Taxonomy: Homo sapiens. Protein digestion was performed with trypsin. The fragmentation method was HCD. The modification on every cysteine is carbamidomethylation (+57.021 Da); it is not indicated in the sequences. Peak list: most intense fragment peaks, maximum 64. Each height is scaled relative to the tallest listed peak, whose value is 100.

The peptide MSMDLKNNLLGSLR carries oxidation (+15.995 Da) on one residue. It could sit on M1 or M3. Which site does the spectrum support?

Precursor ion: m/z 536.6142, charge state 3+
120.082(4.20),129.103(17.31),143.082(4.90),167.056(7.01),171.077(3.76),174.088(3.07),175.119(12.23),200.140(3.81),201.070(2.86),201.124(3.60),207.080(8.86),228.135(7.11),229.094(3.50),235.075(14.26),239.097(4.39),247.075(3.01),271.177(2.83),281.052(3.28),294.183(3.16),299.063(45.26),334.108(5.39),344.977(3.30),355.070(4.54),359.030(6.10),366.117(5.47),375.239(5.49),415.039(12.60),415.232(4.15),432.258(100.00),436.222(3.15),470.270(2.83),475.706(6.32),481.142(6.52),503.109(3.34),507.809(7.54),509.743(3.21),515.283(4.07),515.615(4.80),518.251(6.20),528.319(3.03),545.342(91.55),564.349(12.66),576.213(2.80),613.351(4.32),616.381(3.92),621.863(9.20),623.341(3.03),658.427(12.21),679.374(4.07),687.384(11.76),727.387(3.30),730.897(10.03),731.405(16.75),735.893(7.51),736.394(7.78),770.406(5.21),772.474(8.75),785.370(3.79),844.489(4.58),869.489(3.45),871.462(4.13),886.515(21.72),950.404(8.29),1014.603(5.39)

b2 at 235.075, y12++ at 687.384 and y13++ at 730.897 can be explained by M1 but not by M3. The site turns out to be M1: M(ox)SMDLKNNLLGSLR.

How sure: 0.99
Labelled peaks: {"171.077": "b2-CH4SO", "175.119": "y1", "200.140": "internal NL-CO", "201.124": "internal SL", "207.080": "a2", "228.135": "internal NL", "229.094": "internal NN", "235.075": "b2", "247.075": "internal MD", "271.177": "y2-NH3", "334.108": "internal SMD", "366.117": "b3", "375.239": "y3", "415.232": "y4-NH3", "432.258": "y4", "470.270": "internal LKNN", "475.706": "b8++", "481.142": "b4", "507.809": "y9++", "515.283": "prec-CH4SO+++", "515.615": "prec-CH4SO+++ 13C", "528.319": "y5-NH3", "545.342": "y5", "564.349": "y10++", "576.213": "b5-H2O", "613.351": "y11-NH3++", "621.863": "y11++", "658.427": "y6", "687.384": "y12++", "730.897": "y13++", "731.405": "y13++ 13C", "772.474": "y7", "869.489": "y8-NH3", "886.515": "y8", "950.404": "b8", "1014.603": "y9"}